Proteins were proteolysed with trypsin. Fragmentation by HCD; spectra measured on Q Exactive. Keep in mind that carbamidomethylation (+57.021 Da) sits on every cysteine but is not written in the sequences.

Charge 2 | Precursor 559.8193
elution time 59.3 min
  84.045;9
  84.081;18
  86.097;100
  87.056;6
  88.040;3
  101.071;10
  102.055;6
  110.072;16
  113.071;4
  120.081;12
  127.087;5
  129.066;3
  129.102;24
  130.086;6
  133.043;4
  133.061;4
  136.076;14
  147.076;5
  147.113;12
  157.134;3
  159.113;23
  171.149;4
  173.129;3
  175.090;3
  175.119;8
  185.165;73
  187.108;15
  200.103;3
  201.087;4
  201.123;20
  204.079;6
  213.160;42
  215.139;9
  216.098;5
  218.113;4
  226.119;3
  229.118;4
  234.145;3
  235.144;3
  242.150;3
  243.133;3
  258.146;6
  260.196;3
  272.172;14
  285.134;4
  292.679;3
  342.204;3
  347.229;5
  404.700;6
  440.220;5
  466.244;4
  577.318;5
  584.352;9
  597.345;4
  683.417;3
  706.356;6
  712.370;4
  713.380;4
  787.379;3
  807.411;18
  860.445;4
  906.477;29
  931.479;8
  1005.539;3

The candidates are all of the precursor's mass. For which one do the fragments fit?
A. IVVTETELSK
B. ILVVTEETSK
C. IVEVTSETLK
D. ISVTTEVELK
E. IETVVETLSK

Best fit: A

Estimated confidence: very strong, 99%
Fragment matches: 84.045 immonium E-H2O | 84.081 immonium K-NH3 | 86.097 immonium L/I | 102.055 immonium E | 129.102 y1-H2O | 130.086 y1-NH3 | 147.113 y1 | 173.129 int VT-CO | 185.165 a2 | 201.123 int VT | 213.160 b2 | 215.139 int EL-CO | 234.145 y2 | 243.133 int EL | 347.229 y3 | 577.318 y5 | 706.356 y6 | 807.411 y7 | 906.477 y8 | 1005.539 y9